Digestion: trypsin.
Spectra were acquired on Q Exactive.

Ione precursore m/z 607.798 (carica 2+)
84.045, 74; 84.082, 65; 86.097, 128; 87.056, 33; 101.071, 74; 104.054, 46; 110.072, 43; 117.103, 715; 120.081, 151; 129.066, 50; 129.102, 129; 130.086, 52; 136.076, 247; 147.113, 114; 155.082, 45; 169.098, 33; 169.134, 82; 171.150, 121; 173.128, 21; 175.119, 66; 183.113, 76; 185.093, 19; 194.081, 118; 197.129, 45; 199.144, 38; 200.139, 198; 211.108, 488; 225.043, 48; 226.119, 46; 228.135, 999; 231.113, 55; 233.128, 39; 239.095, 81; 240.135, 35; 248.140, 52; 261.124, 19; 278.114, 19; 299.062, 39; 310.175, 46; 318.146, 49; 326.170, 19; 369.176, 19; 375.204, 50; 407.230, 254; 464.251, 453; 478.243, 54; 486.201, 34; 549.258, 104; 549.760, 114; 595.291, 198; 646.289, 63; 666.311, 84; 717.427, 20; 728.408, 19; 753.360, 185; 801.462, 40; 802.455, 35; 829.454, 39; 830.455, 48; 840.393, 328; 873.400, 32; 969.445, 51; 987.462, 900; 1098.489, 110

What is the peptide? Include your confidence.
VQFSSAMGPYK (99%)

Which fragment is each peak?
84.045: imm(Q-NH3)
84.082: imm(K-NH3)
101.071: imm(Q)
104.054: imm(M)
120.081: imm(F)
129.102: y1-H2O
130.086: y1-NH3
136.076: imm(Y)
147.113: y1
155.082: GP internal
200.139: a2
211.108: b2-NH3
228.135: b2
233.128: PY-CO internal
261.124: PY internal
310.175: y2
318.146: GPY internal
375.204: b3
407.230: y3
464.251: y4
595.291: y5
753.360: y7
840.393: y8
969.445: y9-H2O
987.462: y9
1098.489: y10-NH3

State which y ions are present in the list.
y1, y2, y3, y4, y5, y7, y8 and y9.

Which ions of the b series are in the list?
b2 and b3.

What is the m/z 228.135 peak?
The ion at m/z 228.135 is b2, corresponding to the first 2 residues (VQ), charge 1+.